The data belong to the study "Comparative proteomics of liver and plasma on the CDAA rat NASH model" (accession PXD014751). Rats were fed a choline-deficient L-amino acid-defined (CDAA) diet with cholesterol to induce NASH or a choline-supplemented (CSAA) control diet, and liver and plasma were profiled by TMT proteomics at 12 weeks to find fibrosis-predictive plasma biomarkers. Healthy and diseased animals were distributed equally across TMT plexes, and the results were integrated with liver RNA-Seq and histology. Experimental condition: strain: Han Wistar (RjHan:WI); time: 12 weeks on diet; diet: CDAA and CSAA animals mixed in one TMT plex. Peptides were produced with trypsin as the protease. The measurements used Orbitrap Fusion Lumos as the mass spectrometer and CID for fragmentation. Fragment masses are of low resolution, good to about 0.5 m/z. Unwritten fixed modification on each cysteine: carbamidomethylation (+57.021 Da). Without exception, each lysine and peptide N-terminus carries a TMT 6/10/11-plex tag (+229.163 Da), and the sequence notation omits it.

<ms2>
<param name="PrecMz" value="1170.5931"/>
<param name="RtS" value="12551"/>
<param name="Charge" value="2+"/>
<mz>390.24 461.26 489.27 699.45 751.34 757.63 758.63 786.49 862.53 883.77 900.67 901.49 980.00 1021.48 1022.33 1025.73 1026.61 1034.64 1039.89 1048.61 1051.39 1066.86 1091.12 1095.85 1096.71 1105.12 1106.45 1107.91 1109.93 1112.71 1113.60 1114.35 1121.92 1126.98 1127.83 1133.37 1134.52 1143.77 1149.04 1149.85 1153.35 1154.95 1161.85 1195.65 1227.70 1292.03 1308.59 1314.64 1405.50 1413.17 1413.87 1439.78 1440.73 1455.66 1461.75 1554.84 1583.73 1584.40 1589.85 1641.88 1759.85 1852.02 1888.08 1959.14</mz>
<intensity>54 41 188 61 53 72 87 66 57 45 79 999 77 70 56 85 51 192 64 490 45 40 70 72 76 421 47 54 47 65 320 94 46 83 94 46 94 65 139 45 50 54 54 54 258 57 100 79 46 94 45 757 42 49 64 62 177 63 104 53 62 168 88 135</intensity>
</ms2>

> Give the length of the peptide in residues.
Peptide length = 19 residues.

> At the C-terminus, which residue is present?
Residue: leucine or isoleucine (L/I).

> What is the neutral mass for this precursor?
The value is 2339.172 Da, the product of (m/z − 1.00728) and 2.

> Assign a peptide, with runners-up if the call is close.
CVPLSDPDSNFQGLQAHLL (very high)

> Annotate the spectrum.
b6 901.49, y13 1439.78, b17²⁺ 1048.61, b18²⁺ 1105.12, b8 1113.60, y11 1227.70, b2 489.27, y17 1852.02, b16 1959.14, b12 1589.85, b15 1888.08, a5 758.63, b10 1314.64, b5 786.49, b11 1461.75, b14 1759.85, y14 1554.84, b4 699.45, y8-NH3 862.53, b1 390.24, precursor-H2O²⁺ 1161.85, y15 1641.88, y13+i 1440.73, a2 461.26

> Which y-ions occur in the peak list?
y11, y13, y14, y15 and y17.

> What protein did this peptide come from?
GDH/6PGL endoplasmic bifunctional protein (H6pd, A6IUC4), residues 629 to 647.